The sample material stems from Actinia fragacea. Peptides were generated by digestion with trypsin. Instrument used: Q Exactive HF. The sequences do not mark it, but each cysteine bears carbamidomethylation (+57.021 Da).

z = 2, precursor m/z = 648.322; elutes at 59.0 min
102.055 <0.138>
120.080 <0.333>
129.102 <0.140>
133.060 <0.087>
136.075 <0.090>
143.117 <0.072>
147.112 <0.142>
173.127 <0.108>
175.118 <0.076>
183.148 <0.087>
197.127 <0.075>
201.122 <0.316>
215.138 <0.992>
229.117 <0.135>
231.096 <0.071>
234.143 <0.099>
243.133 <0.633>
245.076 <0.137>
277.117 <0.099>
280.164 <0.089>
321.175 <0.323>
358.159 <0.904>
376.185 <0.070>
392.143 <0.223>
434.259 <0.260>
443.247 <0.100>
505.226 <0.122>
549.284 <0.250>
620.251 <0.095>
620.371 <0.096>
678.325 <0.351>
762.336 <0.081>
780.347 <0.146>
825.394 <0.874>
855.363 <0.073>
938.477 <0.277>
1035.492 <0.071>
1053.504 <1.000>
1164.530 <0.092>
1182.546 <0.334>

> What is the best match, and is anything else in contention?
IEDIFEDLSSK
Confidence: 99%

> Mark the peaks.
imm(E) 102.055
imm(F) 120.080
y1-H2O 129.102
y1 147.112
int(LS-CO) 173.127
int(LS) 201.122
a2 215.138
int(DI) 229.117
y2 234.143
b2 243.133
int(ED) 245.076
int(FE) 277.117
y3 321.175
b3 358.159
int(DIF) 376.185
int(FED) 392.143
y4 434.259
int(EDIF) 505.226
y5 549.284
y6 678.325
y7 825.394
y8 938.477
y9-H2O 1035.492
y9 1053.504
y10-H2O 1164.530
y10 1182.546

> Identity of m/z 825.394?
The m/z 825.394 peak is y7, meaning the last 7 residues (FEDLSSK), charge 1+.

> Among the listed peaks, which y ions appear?
y1, y2, y3, y4, y5, y6, y7, y8, y9 and y10.

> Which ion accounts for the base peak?
m/z 1053.504 represents y9, namely the last 9 residues (DIFEDLSSK), charge 1+.

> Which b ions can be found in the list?
b2 and b3.